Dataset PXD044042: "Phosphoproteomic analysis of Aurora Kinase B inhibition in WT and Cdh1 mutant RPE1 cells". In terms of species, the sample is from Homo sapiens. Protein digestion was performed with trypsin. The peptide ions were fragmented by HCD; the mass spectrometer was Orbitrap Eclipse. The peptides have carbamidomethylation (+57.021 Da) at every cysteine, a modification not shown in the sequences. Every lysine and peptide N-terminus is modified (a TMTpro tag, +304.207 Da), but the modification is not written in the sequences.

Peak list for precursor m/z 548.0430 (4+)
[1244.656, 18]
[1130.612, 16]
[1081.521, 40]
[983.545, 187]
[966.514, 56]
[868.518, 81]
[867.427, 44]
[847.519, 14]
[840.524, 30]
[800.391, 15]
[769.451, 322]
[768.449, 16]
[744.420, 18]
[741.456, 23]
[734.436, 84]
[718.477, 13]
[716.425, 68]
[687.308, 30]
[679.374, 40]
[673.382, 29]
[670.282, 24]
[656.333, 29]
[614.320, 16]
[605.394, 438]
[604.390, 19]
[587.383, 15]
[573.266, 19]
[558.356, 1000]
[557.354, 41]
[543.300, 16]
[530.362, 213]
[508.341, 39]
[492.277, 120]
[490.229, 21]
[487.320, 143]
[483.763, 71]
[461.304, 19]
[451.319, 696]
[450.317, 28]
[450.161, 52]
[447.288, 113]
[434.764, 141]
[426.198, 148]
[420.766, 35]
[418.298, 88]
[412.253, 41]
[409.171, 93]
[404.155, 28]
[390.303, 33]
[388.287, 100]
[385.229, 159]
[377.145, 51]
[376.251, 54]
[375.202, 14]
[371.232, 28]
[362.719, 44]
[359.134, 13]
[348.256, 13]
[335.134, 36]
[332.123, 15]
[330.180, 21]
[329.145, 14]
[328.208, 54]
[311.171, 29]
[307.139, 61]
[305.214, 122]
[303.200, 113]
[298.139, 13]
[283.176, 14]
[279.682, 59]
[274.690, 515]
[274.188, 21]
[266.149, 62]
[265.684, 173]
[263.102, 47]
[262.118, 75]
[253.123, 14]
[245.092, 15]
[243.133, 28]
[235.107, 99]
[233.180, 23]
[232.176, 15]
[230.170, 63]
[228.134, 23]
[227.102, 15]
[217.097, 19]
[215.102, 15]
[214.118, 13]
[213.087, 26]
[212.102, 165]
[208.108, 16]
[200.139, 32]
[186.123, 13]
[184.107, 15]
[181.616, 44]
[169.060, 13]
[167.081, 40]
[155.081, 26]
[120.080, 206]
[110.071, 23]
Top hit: IS(ph)APNVDFNLEGPK (0.99)
Modified residues: phosphorylation on S2; Monoisotopic mass: 2188.1426 Da; Precursor mass error: +0.1 ppm; Cleavages seen: 9 of 13; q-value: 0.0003; Taxon: Homo sapiens; Order not shown by the fragments: S2-A3, P4-N5, V6-D7, F8-N9
Annotation: y1 +K 451.319; y2^2 +P 274.690; y3 +G 605.394; y3^2 303.200; y4 +E 734.436; y5 +L 847.519; b1 +I 418.298; b3 +S(ph)A 656.333; b5 +PN 867.427; b7 +VD 1081.521; y2-H2O 530.362; y3-H2O 587.383; y4-H2O 716.425; b2-H3PO4 487.320; b3-H3PO4 558.356; b5-H3PO4 769.451; b6-H3PO4 868.518; b7-H3PO4 983.545; b8-H3PO4 1130.612; b9-H3PO4 1244.656; a1 390.303; GP internal 155.081; PN-CO internal 184.107; NV-CO internal 186.123; NL-CO internal 200.139; PN internal 212.102; NV internal 214.118; VD internal 215.102; NL internal 228.134; DF-CO internal 235.107; LE internal 243.133; FN internal 262.118; DF internal 263.102; PNV internal 311.171; NVD internal 329.145; FNL internal 375.202; DFN internal 377.145; PNVD internal 426.198; DFNL internal 490.229; PNVDF internal 573.266; PNVDFN internal 687.308; immonium F 120.080; intact tag 305.214